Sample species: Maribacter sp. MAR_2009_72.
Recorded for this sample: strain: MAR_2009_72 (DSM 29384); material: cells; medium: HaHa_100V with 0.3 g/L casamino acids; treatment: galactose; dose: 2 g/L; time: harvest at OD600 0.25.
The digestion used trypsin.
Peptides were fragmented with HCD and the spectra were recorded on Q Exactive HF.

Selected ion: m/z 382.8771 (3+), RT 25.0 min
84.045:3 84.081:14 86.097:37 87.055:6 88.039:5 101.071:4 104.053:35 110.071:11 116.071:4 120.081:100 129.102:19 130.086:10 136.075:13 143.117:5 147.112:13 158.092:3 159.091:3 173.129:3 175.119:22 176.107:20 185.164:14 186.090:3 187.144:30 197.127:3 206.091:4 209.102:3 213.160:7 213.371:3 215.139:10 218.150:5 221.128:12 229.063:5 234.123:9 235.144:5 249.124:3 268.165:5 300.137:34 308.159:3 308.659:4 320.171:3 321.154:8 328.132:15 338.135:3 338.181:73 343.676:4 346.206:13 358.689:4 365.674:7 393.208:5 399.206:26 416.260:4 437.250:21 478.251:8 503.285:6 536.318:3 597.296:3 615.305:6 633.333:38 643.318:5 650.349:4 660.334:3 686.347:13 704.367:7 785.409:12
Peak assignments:
m/z 147.112: y1 +K
m/z 478.251: y4 +TTE
m/z 615.305: y5 +H
m/z 308.159: y5 2+
m/z 686.347: y6 +A
m/z 343.676: y6 2+
m/z 785.409: y7 +V
m/z 393.208: y7 2+
m/z 249.124: b2 +FT
m/z 129.102: y1-H2O
m/z 130.086: y1-NH3
m/z 597.296: y5-H2O
m/z 221.128: a2
m/z 84.045: immonium E-H2O
m/z 84.081: immonium K-NH3
m/z 86.097: immonium L/I
m/z 110.071: immonium H
m/z 120.081: immonium F
First choice: FTIVAHTTEK, probability 0.99
Precursor mass error: +1.2 ppm
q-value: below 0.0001
Protein match: Acetolactate synthase small subunit (SAMN05192540_2743, A0A1H4R2H6)
Protein positions: 49-58
Precursor neutral mass: 1145.609 Da